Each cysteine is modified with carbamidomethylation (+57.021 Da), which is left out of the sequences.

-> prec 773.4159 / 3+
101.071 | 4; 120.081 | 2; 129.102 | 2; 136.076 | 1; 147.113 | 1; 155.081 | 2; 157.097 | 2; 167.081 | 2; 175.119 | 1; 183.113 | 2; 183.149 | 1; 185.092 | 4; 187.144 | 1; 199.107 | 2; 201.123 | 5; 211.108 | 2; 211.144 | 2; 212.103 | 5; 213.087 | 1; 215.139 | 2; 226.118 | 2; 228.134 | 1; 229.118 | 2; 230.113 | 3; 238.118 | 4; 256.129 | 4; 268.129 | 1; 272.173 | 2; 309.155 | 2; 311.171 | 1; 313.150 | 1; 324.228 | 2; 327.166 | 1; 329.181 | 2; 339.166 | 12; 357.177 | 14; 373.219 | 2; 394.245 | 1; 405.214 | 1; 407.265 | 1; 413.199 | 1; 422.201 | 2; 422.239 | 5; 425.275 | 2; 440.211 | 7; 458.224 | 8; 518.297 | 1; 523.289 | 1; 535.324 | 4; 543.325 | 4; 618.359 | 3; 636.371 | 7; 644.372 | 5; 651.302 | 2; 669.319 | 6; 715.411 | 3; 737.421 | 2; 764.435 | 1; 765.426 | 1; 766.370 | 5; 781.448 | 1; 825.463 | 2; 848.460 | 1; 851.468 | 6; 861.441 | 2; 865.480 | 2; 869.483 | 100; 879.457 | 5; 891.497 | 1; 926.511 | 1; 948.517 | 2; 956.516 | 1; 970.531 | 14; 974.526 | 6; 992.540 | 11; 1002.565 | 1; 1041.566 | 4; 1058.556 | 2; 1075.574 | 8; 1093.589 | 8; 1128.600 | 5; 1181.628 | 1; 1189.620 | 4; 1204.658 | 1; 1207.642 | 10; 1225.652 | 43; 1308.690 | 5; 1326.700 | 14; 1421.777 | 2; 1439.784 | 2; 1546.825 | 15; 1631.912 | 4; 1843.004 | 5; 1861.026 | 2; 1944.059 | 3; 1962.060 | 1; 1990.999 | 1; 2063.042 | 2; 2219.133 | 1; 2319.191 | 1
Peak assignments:
101.071  imm(Q)
155.081  int PG
157.097  int PS-28
167.081  int PS-18
175.119  y1
183.149  int PL-28
185.092  int PS
187.144  int LT-28
199.107  int TP
201.123  a2
211.108  b2-18
211.144  int PL
212.103  int PN
215.139  int LT
226.118  int PGA
228.134  int VQ
229.118  b2
230.113  int QT
238.118  int PSA-18
256.129  int PSA
272.173  y2
309.155  int PNP
313.150  int TPN
324.228  int PLL
327.166  int QTP
329.181  a3
339.166  b3-18
357.177  b3
373.219  y3
422.239  int PNPL
425.275  int PLLT
440.211  b4-18
458.224  b4
535.324  int PNPLL
543.325  y5
636.371  int PNPLLT
644.372  y6
669.319  b6
715.411  y7
766.370  b7
825.463  y17^2
851.468  y9-18
861.441  b8-18
869.483  y9
879.457  b8
970.531  y10
974.526  b9-18
992.540  b9
1041.566  y11
1075.574  b10-18
1093.589  b10
1128.600  y12
1207.642  y13-18
1225.652  y13
1308.690  y14-18
1326.700  y14
1421.777  y15-18
1439.784  y15
1631.912  y17-18
1843.004  y19-18
1861.026  y19
1944.059  y20-18
1962.060  y20
Proposed sequence: EVQTPNPLLTPSATPGATGLTPR 99%
PTMs: none
Elemental formula: C101H168N28O34
Share of listed intensity explained: 85%
Bonds covered: 18 of 22
Observed mass: 2317.226 Da
Order taken from the database: E1-V2, P5-N6, P15-G16, G19-L20

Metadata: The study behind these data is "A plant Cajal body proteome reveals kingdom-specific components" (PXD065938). Organism: Nicotiana benthamiana. Recorded for this sample: material: leaf nuclear fractions and isolated Cajal bodies; extract: fluorescence-activated sorted nuclei and particles, crosslink reversed; method: label-free, Orbitrap Exploris 480, top20 HCD; pooled peak list. Digestion was done with trypsin. Note that fragments of known charge are reported as if singly charged.